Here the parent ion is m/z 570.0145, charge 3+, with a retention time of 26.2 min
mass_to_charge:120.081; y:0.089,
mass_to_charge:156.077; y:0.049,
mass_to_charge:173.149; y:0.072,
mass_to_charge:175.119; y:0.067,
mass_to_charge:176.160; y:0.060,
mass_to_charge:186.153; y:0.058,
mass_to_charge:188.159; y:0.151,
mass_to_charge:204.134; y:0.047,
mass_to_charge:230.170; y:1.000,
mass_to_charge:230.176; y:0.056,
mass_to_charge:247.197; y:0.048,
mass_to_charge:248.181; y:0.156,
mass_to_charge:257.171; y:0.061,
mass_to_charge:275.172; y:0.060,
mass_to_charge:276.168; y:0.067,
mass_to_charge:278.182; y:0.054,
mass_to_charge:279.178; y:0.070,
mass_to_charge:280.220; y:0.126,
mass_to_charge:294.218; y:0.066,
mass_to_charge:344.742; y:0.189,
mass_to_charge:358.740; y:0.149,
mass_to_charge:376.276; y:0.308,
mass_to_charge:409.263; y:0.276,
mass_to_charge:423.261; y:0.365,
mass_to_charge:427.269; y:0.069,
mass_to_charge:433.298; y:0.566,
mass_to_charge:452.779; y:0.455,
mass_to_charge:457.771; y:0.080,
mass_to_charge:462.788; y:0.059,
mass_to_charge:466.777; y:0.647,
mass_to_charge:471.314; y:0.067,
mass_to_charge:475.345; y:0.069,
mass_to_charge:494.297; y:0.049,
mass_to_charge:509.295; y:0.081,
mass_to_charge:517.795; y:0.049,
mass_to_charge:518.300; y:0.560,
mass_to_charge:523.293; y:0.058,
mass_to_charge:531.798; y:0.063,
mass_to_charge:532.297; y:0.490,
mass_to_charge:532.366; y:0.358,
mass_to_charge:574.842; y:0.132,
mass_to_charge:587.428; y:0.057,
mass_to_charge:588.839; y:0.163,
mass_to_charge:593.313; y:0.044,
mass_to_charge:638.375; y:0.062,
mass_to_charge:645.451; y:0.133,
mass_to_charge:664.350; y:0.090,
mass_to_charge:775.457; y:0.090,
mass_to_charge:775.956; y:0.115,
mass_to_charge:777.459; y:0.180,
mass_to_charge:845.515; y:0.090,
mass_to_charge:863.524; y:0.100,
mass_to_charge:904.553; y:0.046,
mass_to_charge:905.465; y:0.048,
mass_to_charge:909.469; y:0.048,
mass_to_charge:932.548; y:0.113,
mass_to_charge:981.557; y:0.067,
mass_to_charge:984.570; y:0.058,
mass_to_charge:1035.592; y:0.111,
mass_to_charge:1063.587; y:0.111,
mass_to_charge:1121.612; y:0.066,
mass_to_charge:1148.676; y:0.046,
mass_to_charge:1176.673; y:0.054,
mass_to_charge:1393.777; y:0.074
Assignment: (tmt)-K(tmt)EESMLVGK(tmt) (very high)
Calculated mass: 1707.0209 Da
Share of listed intensity explained: 55%
Cleavages seen: 8 of 8
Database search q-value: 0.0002
From protein: G protein-regulated inducer of neurite outgrowth 1 (Gprin1, A0A8I6AJM0)
Residues: 123-131
Observed mass: 1707.022 Da
Order not fixed by the main ion series: none
Fragment ions:
- 376.28: y1
- 433.30: y2
- 532.37: y3
- 645.45: y4
- 863.52: y6
- 1121.61: y8
- 587.43: b1
- 294.22: b1²⁺
- 358.74: b2²⁺
- 845.52: b3
- 423.26: b3²⁺
- 932.55: b4
- 466.78: b4²⁺
- 1063.59: b5
- 532.30: b5²⁺
- 1176.67: b6
- 588.84: b6²⁺
- 638.38: b7²⁺
- 457.77: b4-H2O²⁺
- 523.29: b5-H2O²⁺
- 904.55: a4
- 1035.59: a5
- 1148.68: a6
- 230.17: whole tag

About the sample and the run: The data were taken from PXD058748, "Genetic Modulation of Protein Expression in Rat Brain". Biological source: Rattus norvegicus. The sample: material: whole brain. Proteins were digested with trypsin. Spectra were acquired by HCD fragmentation; the instrument was Orbitrap Fusion.